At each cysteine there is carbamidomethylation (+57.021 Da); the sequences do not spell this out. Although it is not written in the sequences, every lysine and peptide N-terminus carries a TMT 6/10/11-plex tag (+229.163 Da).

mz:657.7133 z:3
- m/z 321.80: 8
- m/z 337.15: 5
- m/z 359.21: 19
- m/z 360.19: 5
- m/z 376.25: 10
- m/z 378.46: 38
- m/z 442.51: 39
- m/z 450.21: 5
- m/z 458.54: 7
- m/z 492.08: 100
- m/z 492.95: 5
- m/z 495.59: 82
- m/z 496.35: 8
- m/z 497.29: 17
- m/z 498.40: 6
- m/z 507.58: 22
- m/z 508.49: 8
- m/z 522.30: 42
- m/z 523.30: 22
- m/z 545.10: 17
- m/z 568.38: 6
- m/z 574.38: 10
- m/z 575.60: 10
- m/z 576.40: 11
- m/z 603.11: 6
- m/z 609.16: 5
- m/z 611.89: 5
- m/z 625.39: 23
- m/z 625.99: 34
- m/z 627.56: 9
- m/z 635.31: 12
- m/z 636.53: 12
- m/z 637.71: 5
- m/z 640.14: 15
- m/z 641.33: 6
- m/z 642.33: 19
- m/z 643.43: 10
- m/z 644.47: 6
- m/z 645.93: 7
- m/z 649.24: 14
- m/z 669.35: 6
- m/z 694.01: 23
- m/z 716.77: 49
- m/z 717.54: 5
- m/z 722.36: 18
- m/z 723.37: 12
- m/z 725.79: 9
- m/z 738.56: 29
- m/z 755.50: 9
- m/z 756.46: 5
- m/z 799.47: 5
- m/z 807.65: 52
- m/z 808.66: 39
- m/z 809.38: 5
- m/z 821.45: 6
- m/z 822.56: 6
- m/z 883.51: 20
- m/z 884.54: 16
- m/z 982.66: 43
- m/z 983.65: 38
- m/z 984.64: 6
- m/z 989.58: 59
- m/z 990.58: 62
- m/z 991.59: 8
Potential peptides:
  INQGLQVPAVSLYPSR (near certain)
Modified residues: only the fixed ones
Formula: C86[13C]4H148N23[15N]O25
Calculated mass: 1970.1152 Da
Error: +1.5 ppm
Bond coverage: 10 of 15
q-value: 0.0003
Protein: Rap guanine nucleotide exchange factor 2 (RAPGEF2, Q9Y4G8)
Position in protein: 1050-1065
Taxon: Homo sapiens
Measured neutral mass: 1970.118 Da
Matched peaks:
359.21: y3
360.19: y3 M+1
495.59: y9++
522.30: y4
545.10: y10++
568.38: b3-NH3
625.39: b10++ or b4-NH3
635.31: y5
642.33: b4
643.43: b4 M+1
694.01: y13++
722.36: y6
755.50: b5
756.46: b5 M+1
821.45: y7
883.51: b6
982.66: b7
989.58: y9

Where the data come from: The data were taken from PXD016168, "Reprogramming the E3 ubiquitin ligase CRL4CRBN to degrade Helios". The sample material stems from Homo sapiens. The sample: run type: fraction series; strain: Jurkat; material: cells; health: T-cell acute lymphoblastic leukemia cell line; time: 4 hours; tmt channels: vehicle (DMSO) x3, ALV1 1 µM, ALV2 1 µM; fraction: 7. Digestion was done with trypsin. The fragmentation method was CID, and the measurements were made on Orbitrap Fusion Lumos. Expect fragment mass errors of up to 0.5 m/z.